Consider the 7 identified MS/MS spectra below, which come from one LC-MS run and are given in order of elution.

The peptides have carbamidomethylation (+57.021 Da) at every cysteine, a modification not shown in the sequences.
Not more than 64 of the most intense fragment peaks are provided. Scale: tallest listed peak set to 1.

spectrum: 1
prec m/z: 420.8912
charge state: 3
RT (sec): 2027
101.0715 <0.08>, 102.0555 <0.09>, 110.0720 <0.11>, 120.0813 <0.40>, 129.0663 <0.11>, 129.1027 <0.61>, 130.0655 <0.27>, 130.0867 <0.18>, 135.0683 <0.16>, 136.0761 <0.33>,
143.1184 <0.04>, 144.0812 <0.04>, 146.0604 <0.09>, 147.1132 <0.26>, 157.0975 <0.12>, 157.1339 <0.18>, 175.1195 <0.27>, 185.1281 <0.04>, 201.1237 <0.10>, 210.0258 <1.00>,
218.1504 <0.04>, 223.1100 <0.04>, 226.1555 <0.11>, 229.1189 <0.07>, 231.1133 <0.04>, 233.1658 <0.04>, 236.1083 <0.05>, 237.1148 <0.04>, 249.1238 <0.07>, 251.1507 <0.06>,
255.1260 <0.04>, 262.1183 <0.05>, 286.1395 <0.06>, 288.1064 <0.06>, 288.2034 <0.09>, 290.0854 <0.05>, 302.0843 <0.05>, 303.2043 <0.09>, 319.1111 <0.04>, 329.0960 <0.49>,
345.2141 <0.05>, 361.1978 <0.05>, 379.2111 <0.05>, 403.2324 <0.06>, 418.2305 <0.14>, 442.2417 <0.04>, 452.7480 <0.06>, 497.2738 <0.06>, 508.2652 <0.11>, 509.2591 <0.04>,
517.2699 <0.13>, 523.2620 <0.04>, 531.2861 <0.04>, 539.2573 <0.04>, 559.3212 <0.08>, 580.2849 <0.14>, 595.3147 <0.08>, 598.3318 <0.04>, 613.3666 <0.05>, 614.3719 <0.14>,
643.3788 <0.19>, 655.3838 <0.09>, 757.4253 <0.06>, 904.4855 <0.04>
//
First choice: AGVEFNPKDGVK
Posterior probability: 99%
Next best: nothing close
Molecular formula: C56H89N15O18 | Calculated monoisotopic mass: 1259.6510 Da | Share of listed intensity explained: 36% | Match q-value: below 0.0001
Fragment ions: 129.1027 -> y1-H2O; 120.0813 -> imm(F); 147.1132 -> y1; 643.3788 -> y6; 130.0867 -> y1-NH3; 418.2305 -> y4; 517.2699 -> y9(2+); 129.0663 -> b2; 508.2652 -> y9-H2O(2+); 102.0555 -> imm(E); 303.2043 -> y3; 595.3147 -> y11(2+); 101.0715 -> a2; 497.2738 -> int. PKDGV; 757.4253 -> y7; 452.7480 -> y8(2+); 286.1395 -> int. GVE; 379.2111 -> y7(2+); 904.4855 -> y8

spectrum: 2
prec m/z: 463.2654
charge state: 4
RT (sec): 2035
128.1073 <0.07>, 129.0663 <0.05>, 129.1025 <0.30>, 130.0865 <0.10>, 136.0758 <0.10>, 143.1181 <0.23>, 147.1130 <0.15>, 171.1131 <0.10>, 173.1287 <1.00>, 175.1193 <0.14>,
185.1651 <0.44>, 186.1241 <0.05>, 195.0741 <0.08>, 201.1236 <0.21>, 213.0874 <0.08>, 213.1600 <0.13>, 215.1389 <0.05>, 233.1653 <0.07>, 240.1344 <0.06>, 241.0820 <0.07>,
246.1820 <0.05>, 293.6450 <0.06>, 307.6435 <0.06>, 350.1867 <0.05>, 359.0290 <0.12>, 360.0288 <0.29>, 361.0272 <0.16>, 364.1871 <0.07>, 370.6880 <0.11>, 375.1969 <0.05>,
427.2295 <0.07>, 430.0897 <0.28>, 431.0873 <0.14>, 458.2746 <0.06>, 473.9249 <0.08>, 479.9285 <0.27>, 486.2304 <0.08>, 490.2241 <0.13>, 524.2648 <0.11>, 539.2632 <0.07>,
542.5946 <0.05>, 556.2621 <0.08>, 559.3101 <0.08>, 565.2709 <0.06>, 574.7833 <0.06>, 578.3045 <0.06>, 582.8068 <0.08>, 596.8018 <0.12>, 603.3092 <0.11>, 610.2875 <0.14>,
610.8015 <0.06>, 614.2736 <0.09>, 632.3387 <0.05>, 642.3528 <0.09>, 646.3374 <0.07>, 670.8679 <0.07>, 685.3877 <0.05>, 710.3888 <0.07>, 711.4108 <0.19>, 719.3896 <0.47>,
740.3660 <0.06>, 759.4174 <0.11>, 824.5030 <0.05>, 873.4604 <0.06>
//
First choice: TVIVPGHGQHLTGLGHVK
Posterior probability: 90%
Next best: nothing close
Molecular formula: C83H136N26O22 | Calculated monoisotopic mass: 1849.0323 Da | Share of listed intensity explained: 37% | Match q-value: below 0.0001
Fragment ions: 173.1287 -> a2; 719.3896 -> y14(2+); 129.1025 -> y1-H2O; 479.9285 -> y14(3+); 201.1236 -> b2; 711.4108 -> y7; 147.1130 -> y1; 130.0865 -> y1-NH3; 642.3528 -> y12(2+); 670.8679 -> y13(2+); 710.3888 -> y14-H2O(2+); 246.1820 -> y2; 824.5030 -> y8

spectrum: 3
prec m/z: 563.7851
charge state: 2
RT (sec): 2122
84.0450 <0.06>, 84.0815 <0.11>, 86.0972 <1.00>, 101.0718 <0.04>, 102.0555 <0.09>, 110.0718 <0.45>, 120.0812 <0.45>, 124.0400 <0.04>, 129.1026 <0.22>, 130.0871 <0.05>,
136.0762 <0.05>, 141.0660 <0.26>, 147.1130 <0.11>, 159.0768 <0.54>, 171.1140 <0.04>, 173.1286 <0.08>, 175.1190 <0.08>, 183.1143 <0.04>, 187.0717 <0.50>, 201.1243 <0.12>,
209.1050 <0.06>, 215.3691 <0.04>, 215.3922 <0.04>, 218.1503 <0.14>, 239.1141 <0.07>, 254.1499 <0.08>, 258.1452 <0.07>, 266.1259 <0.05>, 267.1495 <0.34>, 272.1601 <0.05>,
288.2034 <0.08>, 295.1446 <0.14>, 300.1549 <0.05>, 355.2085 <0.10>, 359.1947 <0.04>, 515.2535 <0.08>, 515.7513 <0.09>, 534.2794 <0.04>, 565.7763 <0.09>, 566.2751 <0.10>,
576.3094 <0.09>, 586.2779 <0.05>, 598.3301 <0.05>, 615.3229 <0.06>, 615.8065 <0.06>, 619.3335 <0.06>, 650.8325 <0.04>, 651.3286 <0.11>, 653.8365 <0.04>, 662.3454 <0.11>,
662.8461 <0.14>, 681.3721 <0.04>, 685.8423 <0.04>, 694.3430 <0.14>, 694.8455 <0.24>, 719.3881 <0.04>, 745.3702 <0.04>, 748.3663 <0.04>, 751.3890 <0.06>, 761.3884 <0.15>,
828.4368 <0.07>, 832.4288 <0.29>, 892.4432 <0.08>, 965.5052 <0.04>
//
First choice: FFAGQTTAAGR
Posterior probability: 90%
Next best: nothing close
Molecular formula: C50H75N15O15 | Calculated monoisotopic mass: 1125.5567 Da | Share of listed intensity explained: 20% | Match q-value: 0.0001
Fragment ions: 120.0812 -> imm(F); 267.1495 -> a2; 832.4288 -> y9; 761.3884 -> y8; 295.1446 -> b2; 576.3094 -> y6; 175.1190 -> y1; 84.0450 -> imm(Q-NH3); 101.0718 -> imm(Q)
Probable co-eluting peptide: GEISAVTHFM[+15.9949]TAAHAK (3+, m/z 562.95): 147.1130 -> y1; 187.0717 -> b2; 218.1503 -> y2; 300.1549 -> b3; 355.2085 -> y3; 598.3301 -> y6; 745.3702 -> y7

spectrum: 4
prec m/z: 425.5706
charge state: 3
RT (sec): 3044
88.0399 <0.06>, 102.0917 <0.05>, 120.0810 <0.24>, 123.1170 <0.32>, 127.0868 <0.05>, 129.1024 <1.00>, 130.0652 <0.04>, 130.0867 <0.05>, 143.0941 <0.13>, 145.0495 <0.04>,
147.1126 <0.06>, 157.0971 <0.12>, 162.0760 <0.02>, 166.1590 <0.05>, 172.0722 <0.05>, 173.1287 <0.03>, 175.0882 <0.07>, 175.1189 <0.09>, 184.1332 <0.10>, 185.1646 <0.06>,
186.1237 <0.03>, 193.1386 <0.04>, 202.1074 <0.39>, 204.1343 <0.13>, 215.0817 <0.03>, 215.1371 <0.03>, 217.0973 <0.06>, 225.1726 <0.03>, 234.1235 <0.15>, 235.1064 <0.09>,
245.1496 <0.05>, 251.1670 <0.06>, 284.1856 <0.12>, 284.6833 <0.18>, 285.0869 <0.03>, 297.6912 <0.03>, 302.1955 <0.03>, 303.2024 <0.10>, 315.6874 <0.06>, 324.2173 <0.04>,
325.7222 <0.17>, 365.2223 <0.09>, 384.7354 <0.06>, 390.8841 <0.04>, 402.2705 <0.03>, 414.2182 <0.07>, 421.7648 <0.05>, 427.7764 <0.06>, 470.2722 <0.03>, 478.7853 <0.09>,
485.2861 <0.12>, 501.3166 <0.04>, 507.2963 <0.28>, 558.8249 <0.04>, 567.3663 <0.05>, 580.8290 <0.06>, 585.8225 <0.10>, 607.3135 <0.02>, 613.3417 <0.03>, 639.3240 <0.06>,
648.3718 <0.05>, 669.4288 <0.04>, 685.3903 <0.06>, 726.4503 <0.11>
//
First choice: NFGNIVEGLRR
Posterior probability: 99%
Next best: nothing close
Molecular formula: C55H91N19O16 | Calculated monoisotopic mass: 1273.6891 Da | Share of listed intensity explained: 20% | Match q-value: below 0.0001
Fragment ions: 507.2963 -> y9(2+); 120.0810 -> imm(F); 234.1235 -> a2; 365.2223 -> y6(2+); 478.7853 -> y8(2+); 175.1189 -> y1; 315.6874 -> y5(2+); 251.1670 -> y4(2+); 580.8290 -> y10(2+); 421.7648 -> y7(2+); 613.3417 -> y5-NH3; 470.2722 -> y8-NH3(2+)
Probable co-eluting peptide: GVDFKGPGLVVGK (3+, m/z 424.92): 147.1126 -> y1; 157.0971 -> b2; 204.1343 -> y2; 303.2024 -> y3; 402.2705 -> y4; 669.4288 -> y7; 726.4503 -> y8

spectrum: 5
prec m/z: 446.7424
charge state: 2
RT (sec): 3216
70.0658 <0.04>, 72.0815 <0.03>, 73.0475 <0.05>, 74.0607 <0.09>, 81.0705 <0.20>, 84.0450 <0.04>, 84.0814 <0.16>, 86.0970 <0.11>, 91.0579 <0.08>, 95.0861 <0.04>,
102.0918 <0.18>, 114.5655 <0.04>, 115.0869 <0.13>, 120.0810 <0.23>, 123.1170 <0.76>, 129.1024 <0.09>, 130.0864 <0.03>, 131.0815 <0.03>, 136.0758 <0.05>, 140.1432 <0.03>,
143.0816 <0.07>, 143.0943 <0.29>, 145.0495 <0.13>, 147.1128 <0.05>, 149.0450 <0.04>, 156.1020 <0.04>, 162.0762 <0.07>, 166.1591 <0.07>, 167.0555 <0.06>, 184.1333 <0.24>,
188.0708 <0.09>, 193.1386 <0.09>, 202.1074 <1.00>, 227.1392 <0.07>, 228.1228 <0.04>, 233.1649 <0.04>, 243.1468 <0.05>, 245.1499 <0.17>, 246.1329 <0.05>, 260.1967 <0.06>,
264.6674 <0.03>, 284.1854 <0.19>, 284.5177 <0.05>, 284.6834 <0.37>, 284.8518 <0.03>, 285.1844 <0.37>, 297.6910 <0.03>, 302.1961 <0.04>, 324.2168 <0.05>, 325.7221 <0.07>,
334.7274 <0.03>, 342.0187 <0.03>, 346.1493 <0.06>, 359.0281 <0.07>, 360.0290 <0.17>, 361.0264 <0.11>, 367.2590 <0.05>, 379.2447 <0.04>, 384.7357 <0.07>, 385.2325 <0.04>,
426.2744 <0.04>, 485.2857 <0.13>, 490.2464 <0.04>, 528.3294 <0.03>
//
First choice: AAFLDDIK
Posterior probability: 90%
Next best: nothing close
Molecular formula: C41H65N9O13 | Calculated monoisotopic mass: 891.4702 Da | Share of listed intensity explained: 13% | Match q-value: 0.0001
Fragment ions: 120.0810 -> imm(F); 84.0814 -> imm(K-NH3); 115.0869 -> a2; 86.0970 -> imm(L/I); 129.1024 -> y1-H2O; 143.0816 -> b2; 260.1967 -> y2; 147.1128 -> y1; 490.2464 -> y4; 130.0864 -> y1-NH3

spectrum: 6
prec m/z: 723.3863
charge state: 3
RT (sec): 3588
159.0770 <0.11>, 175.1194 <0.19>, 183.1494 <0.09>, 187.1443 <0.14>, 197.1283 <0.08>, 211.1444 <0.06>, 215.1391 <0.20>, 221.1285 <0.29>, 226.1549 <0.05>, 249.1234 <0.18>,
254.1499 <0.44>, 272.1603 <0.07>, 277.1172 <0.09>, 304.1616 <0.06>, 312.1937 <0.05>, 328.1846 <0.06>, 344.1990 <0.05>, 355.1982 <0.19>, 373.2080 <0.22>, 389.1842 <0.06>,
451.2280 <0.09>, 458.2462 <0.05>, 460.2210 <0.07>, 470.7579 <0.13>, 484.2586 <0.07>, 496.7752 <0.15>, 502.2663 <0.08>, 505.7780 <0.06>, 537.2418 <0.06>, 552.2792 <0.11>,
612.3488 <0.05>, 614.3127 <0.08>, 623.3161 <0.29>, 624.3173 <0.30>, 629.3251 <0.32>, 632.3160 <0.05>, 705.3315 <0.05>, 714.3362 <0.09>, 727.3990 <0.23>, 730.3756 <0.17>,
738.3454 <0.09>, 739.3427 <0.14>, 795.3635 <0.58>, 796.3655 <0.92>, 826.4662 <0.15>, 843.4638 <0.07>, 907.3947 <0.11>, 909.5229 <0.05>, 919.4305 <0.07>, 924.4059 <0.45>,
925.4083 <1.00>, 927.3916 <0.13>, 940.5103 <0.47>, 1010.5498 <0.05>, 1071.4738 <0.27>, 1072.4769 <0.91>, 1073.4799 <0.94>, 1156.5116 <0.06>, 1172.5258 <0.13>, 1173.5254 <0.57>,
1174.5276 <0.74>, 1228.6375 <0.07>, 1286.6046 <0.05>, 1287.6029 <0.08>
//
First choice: KGEIDAIVTTAEPLTPQQEK
Posterior probability: 90%
Next best: nothing close
Molecular formula: C94H158N24O34 | Calculated monoisotopic mass: 2167.1372 Da | Share of listed intensity explained: 15% | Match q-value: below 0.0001
Fragment ions: 940.5103 -> y8; 629.3251 -> y5; 727.3990 -> b7; 355.1982 -> b7-H2O(2+); 730.3756 -> y6; 826.4662 -> b8; 470.7579 -> y8(2+); 614.3127 -> b6; 1228.6375 -> b12; 843.4638 -> y7; 505.7780 -> b10-H2O(2+); 1010.5498 -> b10-H2O
Probable co-eluting peptide: GTLTFEGDATFER (2+, m/z 722.34): 159.0770 -> b2; 175.1194 -> y1; 272.1603 -> b3; 304.1616 -> y2; 373.2080 -> b4; 451.2280 -> y3; 552.2792 -> y4; 623.3161 -> y5; 738.3454 -> y6; 795.3635 -> y7; 924.4059 -> y8; 1071.4738 -> y9; 1172.5258 -> y10

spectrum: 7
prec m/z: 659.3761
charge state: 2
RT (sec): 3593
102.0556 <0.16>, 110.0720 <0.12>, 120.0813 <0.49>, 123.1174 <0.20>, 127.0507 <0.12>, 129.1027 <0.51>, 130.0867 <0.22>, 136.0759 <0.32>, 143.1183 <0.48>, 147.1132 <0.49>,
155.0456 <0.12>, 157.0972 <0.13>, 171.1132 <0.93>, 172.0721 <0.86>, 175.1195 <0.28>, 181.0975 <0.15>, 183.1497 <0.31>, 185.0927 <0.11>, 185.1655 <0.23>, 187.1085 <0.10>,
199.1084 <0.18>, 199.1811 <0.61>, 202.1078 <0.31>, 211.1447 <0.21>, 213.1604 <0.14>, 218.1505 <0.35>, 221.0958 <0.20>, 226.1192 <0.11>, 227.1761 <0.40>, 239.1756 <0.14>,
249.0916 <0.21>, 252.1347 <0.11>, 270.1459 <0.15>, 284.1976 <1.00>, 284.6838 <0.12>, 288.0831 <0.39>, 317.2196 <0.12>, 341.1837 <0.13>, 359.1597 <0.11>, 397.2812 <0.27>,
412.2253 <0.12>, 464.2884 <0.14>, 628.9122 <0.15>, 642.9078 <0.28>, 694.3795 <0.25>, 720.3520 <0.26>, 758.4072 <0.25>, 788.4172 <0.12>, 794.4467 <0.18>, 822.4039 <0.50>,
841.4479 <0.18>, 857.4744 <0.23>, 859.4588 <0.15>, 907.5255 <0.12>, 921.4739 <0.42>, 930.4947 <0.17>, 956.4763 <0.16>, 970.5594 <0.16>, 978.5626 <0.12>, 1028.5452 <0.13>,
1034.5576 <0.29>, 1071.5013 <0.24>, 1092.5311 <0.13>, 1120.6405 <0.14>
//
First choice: AVILVSM[+15.9949]DNLVK
Posterior probability: 90%
Next best: nothing close
Molecular formula: C58H104N14O18S | Calculated monoisotopic mass: 1316.7374 Da | Share of listed intensity explained: 35% | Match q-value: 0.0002
Fragment ions: 284.1976 -> b3; 171.1132 -> b2; 129.1027 -> y1-H2O; 822.4039 -> y7; 147.1132 -> y1; 143.1183 -> a2; 921.4739 -> y8; 1034.5576 -> y9; 397.2812 -> b4; 758.4072 -> y7-CH4SO; 857.4744 -> y8-CH4SO; 130.0867 -> y1-NH3; 970.5594 -> y9-CH4SO
Probable co-eluting peptide: M[+15.9949]TDDFTEFVAK (2+, m/z 660.30): 218.1505 -> y2; 249.0916 -> b2; 317.2196 -> y3; 464.2884 -> y4; 694.3795 -> y6; 841.4479 -> y7; 956.4763 -> y8; 1071.5013 -> y9

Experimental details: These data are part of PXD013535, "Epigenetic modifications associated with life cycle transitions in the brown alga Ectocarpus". The sample was obtained from Ectocarpus siliculosus. The sample was digested using trypsin. Run on Q Exactive HF-X, fragmented with HCD.